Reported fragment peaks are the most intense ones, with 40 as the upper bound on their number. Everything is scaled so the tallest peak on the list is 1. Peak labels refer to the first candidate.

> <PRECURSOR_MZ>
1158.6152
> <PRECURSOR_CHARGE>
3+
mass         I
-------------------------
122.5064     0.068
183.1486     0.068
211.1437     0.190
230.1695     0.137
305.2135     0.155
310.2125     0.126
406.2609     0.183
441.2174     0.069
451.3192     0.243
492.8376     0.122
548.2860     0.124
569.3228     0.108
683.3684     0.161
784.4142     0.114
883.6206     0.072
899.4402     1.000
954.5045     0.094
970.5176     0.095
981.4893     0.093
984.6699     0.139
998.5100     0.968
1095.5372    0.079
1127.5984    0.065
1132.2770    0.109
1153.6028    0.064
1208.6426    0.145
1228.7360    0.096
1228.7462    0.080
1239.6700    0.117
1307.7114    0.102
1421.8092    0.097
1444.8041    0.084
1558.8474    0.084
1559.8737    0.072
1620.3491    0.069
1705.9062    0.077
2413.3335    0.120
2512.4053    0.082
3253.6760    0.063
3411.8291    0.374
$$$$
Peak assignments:
451.32  y1
883.62  y2
984.67  y3
492.84  y3++
1228.74  y5
1444.80  y7
1558.85  y8
1705.91  y9
406.26  b1
569.32  b2
683.37  b3
784.41  b4
899.44  b5
998.51  b6
1208.64  b8
1307.71  b9
981.49  b6-NH3
970.52  a6
183.15  internal-PL-CO
211.14  internal-PL
310.21  internal-VPL
305.21  cleaved tag
Best candidate: [TMTpro]-TYNTDVPLVLM[Oxidation]NSFNTDEDTK[TMTpro]K[TMTpro] - confident
Molecular formula: C134[13C]21H248N30[15N]6O50S
Intensity explained: 70%
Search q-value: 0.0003
Organism: Mus musculus
Precursor neutral mass: 3472.824 Da

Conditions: The material is from Mus musculus. Peptides were produced with trypsin as the protease. The experiment used Orbitrap Fusion Lumos as its mass spectrometer.